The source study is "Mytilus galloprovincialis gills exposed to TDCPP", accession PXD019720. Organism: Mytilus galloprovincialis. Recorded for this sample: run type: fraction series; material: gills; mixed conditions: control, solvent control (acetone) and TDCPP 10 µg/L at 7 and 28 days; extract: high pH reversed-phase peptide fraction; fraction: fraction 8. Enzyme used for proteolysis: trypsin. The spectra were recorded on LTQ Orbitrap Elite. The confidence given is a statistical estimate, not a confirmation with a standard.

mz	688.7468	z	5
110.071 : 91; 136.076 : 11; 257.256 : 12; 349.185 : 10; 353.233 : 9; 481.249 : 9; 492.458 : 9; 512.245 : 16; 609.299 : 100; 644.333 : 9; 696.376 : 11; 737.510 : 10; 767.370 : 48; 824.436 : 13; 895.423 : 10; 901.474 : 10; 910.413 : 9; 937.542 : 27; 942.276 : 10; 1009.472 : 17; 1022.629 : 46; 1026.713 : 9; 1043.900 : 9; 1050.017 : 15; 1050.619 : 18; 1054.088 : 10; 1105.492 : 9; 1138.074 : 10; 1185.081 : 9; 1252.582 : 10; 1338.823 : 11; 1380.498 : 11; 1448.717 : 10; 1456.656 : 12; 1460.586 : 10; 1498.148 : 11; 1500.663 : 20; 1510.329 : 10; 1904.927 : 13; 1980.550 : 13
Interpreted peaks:
m/z 349.185: y3+
m/z 512.245: y4+
m/z 609.299: y5+
m/z 767.370: y7+
m/z 895.423: y8+
m/z 1009.472: y9+
m/z 937.542: b7+
m/z 1050.619: b8+
m/z 1022.629: a8+
m/z 110.071: immonium H
m/z 136.076: immonium Y
Peptide matches:
* [+229.1629]-VRPNPGSIHNYDPVRDQQQNQGTPYSSR	90%
PTMs: a TMT 6/10/11-plex tag on the N-terminus
Molecular formula: C143[13C]4H228N47[15N]O48
Monoisotopic mass: 3438.6980 Da
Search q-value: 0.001
Protein's organism: Mytilus galloprovincialis
Observed mass: 3438.698 Da